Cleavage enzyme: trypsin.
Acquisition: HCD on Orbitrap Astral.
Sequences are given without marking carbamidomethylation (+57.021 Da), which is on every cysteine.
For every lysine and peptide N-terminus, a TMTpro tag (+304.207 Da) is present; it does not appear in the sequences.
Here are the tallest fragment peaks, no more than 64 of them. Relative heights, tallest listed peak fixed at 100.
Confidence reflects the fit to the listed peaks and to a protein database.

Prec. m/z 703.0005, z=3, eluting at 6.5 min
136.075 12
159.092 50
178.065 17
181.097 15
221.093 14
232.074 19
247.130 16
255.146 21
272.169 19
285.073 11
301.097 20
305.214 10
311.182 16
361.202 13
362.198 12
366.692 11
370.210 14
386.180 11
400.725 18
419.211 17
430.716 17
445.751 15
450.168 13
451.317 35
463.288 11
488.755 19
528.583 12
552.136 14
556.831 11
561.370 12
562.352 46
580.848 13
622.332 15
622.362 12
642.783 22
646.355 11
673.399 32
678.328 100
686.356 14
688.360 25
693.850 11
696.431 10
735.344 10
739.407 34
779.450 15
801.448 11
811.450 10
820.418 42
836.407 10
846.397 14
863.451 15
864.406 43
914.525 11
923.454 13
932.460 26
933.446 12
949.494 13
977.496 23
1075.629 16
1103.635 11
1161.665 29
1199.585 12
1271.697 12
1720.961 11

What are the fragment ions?
451.317 [y1], 739.407 [y3], 370.210 [y3 2+], 678.328 [b3], 864.406 [b4], 977.496 [b5], 561.370 [y2-H2O], 562.352 [y2-NH3], 846.397 [b4-H2O], 836.407 [a4], 949.494 [a5], 552.136 [int. CCAC], 159.092 [imm. W], 305.214 [cleaved tag]

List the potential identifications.
1. EEDWICCACQK (confident)

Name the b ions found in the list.
b3, b4 and b5.